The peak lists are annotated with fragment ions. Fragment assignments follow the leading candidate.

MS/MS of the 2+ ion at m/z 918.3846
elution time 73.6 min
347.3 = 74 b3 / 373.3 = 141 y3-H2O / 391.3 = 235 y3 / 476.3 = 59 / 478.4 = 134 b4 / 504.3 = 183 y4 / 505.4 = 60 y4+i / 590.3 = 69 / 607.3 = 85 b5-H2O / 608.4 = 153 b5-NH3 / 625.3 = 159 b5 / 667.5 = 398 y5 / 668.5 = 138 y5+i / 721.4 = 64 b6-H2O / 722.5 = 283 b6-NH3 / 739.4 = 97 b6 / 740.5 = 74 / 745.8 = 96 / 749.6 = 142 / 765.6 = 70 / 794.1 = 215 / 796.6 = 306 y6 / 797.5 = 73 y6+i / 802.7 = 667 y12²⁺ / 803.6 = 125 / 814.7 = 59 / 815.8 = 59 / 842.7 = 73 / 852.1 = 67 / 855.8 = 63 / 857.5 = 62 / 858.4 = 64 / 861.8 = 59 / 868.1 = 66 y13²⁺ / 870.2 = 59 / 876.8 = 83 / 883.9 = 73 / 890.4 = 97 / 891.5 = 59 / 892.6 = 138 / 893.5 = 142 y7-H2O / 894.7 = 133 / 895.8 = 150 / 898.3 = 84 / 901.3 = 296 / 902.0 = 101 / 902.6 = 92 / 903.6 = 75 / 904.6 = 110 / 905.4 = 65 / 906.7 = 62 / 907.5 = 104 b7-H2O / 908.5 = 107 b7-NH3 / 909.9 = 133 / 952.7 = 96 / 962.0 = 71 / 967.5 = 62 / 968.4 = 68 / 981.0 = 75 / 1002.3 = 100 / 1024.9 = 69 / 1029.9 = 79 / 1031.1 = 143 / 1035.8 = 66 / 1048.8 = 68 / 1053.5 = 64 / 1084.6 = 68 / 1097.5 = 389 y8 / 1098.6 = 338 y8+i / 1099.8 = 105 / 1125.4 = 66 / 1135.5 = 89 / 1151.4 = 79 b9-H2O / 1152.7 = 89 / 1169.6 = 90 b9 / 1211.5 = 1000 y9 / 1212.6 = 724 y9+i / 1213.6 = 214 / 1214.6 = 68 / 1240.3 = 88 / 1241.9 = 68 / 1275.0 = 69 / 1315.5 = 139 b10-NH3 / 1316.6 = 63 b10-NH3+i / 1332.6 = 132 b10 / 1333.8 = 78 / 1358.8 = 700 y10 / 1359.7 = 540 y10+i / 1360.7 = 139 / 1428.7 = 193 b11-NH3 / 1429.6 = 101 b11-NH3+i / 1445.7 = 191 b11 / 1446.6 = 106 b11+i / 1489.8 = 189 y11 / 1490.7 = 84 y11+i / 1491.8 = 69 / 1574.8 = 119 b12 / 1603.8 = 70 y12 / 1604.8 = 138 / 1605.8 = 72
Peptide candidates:
- TMNMFNWDEYIEDK (secure)
PTMs: none
Elemental formula: C81H114N18O27S2
Backbone bonds with an ion: 11 of 13
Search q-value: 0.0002
From protein: Sodium channel protein type 2 subunit alpha (Scn2a, B1AWN6)
Protein positions: 310-323
Species: Mus musculus
Order taken from the database: W7-D8, D13-K14

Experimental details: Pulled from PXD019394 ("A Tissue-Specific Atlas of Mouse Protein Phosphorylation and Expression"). The analysed material came from Mus musculus. Sample conditions: run type: fraction series; material: brain; extract: whole proteome, in-gel tryptic digest; fraction: 2. Proteolysis: trypsin. Mass spectrometer: LTQ Orbitrap. Fragmentation method: CID. Fragment m/z values are accurate only to about 0.5.